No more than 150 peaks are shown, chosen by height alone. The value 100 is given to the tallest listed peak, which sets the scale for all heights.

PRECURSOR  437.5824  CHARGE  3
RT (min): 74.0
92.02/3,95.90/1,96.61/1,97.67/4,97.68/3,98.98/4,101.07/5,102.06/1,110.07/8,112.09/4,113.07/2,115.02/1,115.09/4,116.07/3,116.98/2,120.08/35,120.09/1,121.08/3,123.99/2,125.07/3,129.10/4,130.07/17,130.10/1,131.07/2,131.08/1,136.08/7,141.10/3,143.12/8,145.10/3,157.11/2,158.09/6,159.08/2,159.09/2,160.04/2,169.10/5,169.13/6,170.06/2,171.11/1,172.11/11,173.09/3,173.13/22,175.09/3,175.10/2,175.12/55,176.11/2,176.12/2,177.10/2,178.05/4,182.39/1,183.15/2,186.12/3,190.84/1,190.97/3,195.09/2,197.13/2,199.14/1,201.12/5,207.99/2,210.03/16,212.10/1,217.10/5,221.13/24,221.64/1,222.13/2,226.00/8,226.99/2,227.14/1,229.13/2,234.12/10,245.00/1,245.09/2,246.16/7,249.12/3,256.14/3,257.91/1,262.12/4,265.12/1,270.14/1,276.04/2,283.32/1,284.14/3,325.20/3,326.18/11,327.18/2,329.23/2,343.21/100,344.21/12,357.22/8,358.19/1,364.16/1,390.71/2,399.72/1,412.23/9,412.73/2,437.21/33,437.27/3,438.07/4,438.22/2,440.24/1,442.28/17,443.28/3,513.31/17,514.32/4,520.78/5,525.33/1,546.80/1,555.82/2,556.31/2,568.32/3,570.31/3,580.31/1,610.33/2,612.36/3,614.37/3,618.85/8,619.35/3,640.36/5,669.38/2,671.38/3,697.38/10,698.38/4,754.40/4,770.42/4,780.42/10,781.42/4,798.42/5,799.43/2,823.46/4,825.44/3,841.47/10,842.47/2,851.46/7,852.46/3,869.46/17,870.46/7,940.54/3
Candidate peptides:
* SLRPWGTAVPAR [0.99]
Calculated monoisotopic mass: 1309.7255 Da | Precursor mass error: -0.1 ppm | Intensity explained: 56% | Bond coverage: 10 of 11 | Protein: Superoxide dismutase, putative (LtaPh_3027600, A0A640KMR3) | Protein positions: 138-149 | Taxon: Leishmania tarentolae | Neutral mass: 1309.725 Da | Order not shown by the fragments: P4-W5
What each peak is: y1 at 175.12, y2 at 246.16, y3 at 343.21, y3^2 at 172.11, y4 at 442.28, y4^2 at 221.64, y5 at 513.31, y6 at 614.37, y7 at 671.38, y10^2 at 555.82, y11^2 at 612.36, b2 at 201.12, b3 at 357.22, b5 at 640.36, b6 at 697.38, b7 at 798.42, b7^2 at 399.72, b8 at 869.46, y1-H2O at 157.11, y1-NH3 at 158.09, y2-NH3 at 229.13, y3-H2O at 325.20, y3-NH3 at 326.18, y10-H2O^2 at 546.80, b7-H2O at 780.42, b7-H2O^2 at 390.71, b8-H2O at 851.46, a2 at 173.13, a3 at 329.23, a8 at 841.47, GT-CO internal at 131.08, PA-CO internal at 141.10, AV-CO internal at 143.12, TA-CO internal at 145.10, GT internal at 159.08, PA internal at 169.10, VP-CO internal at 169.13, AV internal at 171.11, TA internal at 173.09, VP internal at 197.13, PW-CO internal at 256.14, PW internal at 284.14, RPW internal at 440.24, imm(R-NH3) at 112.09, imm(W) at 159.09, y1 isotope at 176.12, y3-NH3 isotope at 327.18, y3 isotope at 344.21, y4 isotope at 443.28, y5 isotope at 514.32, y10^2 isotope at 556.31, b6 isotope at 698.38, b7-H2O isotope at 781.42, b7 isotope at 799.43, a8 isotope at 842.47, b8-H2O isotope at 852.46

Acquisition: The study covers Leishmania tarentolae and Trypanosoma cruzi cruzi. Enzymatic digestion was performed using trypsin. Fragmentation by HCD; spectra measured on Q Exactive.